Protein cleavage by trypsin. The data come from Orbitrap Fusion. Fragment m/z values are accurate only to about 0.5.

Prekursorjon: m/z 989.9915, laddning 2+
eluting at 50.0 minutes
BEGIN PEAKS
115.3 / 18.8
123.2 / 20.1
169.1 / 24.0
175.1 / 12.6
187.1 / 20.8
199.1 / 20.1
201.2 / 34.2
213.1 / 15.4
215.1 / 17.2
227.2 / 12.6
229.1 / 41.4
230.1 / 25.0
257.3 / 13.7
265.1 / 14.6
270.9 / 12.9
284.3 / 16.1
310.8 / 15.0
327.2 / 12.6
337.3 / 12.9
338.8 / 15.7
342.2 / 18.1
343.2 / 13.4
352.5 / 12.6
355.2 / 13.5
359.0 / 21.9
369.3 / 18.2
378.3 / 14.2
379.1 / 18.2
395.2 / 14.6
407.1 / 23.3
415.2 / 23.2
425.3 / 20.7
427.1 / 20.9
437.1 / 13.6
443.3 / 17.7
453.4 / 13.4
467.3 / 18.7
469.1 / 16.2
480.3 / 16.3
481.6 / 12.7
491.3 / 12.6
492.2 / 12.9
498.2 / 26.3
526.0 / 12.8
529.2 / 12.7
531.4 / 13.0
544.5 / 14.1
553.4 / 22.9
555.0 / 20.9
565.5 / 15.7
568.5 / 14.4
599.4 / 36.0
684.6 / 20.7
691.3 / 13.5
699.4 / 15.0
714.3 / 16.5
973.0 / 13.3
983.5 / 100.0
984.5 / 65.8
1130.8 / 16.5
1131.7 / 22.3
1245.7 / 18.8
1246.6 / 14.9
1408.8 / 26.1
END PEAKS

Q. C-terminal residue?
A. The residue is arginine (R).

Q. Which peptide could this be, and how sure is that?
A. DLLTQYDFPGDDTPIIR - almost certain, 99%

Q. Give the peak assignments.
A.
* 175.1 = y1
* 498.2 = y4
* 599.4 = y5
* 714.3 = y6
* 983.5 = y9
* 1245.7 = y11
* 1408.8 = y12
* 229.1 = b2
* 342.2 = b3
* 443.3 = b4
* 480.3 = y4-H2O
* 425.3 = b4-H2O
* 553.4 = b5-H2O
* 201.2 = a2
* 415.2 = a4
* 984.5 = y9 M+1
* 1246.6 = y11 M+1

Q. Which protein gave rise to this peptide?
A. Elongation factor Tu (tuf, O31297), residues 156 to 172.

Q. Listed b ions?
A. b2, b3 and b4.